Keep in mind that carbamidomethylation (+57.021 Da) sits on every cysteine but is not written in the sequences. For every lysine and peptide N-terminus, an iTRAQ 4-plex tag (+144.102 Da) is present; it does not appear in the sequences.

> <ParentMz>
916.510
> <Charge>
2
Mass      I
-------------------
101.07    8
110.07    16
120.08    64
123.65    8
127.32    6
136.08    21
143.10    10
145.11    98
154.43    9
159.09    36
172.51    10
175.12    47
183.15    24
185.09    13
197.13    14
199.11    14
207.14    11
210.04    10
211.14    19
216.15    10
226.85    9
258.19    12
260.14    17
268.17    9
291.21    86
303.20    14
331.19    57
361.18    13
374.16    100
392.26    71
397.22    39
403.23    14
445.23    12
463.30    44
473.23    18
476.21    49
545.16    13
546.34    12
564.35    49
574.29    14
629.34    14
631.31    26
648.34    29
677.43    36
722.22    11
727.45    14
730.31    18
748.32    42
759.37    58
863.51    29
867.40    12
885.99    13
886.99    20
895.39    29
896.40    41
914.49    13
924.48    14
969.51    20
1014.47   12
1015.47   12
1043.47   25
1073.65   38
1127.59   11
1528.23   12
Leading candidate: WWGGQPLWITATK
Estimated confidence: 99%
PTMs: only the fixed ones
Calculated monoisotopic mass: 1831.0025 Da
Matched intensity: 45%
Backbone bonds with an ion: 10 of 12
Peak labels: 101.07 -> immonium Q, 145.11 -> tag ion, 159.09 -> immonium W, 291.21 -> y1, 303.20 -> a1, 331.19 -> b1, 392.26 -> y2, 397.22 -> int(PLW), 463.30 -> y3, 546.34 -> y4-H2O, 564.35 -> y4, 574.29 -> b3, 631.31 -> b4, 677.43 -> y5, 759.37 -> b5, 863.51 -> y6, 969.51 -> b7, 1073.65 -> y8

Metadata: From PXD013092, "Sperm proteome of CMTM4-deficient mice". Derived from Mus musculus. The protein sample was treated with trypsin for digestion. These spectra were measured on Q Exactive.